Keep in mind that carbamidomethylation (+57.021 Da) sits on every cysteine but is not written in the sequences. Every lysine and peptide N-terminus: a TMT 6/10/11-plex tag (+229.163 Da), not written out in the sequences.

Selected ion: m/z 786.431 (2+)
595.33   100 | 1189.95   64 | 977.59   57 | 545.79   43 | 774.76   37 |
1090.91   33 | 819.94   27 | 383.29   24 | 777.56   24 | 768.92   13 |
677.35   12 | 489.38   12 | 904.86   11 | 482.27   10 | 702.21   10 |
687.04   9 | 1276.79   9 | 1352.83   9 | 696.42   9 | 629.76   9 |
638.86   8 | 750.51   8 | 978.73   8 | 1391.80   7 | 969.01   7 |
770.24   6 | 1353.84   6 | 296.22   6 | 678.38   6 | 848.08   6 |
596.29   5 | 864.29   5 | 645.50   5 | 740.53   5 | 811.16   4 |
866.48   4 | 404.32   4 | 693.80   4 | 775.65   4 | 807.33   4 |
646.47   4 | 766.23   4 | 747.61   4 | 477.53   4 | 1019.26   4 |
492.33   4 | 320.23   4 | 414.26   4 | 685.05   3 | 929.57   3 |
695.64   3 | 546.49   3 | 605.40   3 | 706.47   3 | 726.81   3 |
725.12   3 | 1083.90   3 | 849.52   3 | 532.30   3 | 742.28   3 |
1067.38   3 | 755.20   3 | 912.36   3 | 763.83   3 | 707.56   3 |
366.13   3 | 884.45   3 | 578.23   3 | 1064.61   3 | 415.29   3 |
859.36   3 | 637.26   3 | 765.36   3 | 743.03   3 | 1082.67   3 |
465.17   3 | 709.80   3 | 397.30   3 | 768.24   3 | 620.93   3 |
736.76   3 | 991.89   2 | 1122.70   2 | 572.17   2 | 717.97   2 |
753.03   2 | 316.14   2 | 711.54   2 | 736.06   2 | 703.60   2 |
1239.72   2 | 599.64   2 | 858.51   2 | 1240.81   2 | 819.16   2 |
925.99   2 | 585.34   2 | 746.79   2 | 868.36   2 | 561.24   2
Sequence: IFDTTGILVSNY (prob. 99%)
PTMs: only the fixed ones
Elemental formula: C70[13C]4H115N14[15N]O22
Matched intensity: 41%
Bond coverage: 7 of 11
Protein's organism: Paratrimastix pyriformis
Observed mass: 1570.847 Da
Order not shown by the fragments: I1-F2, T5-I7, N11-Y12
Annotation: y5+ (595.33); b9+ (1189.95); b7+ (977.59); y3+ (383.29); precursor-H2O++ (777.56); y4+ (482.27); b10+ (1276.79); b7+ 13C (978.73); y2+ (296.22); y5+ 13C (596.29); y8+ (866.48); b3+ (605.40); b4+ (706.47); y8-NH3+ (849.52); y3-NH3+ (366.13); y10-H2O+ (1064.61); y10+ (1082.67)

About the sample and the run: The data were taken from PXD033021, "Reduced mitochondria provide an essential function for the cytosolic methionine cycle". The material is from Paratrimastix pyriformis. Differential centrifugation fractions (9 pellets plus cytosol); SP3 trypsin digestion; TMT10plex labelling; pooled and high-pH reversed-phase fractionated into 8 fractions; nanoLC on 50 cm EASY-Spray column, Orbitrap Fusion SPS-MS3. Conditions of this sample: material: cells; tmt channels: differential centrifugation subcellular fractions (LOPIT). Enzyme used for proteolysis: trypsin. Fragmentation by CID; spectra measured on Orbitrap Fusion. Fragment masses are of low resolution, good to about 0.5 m/z.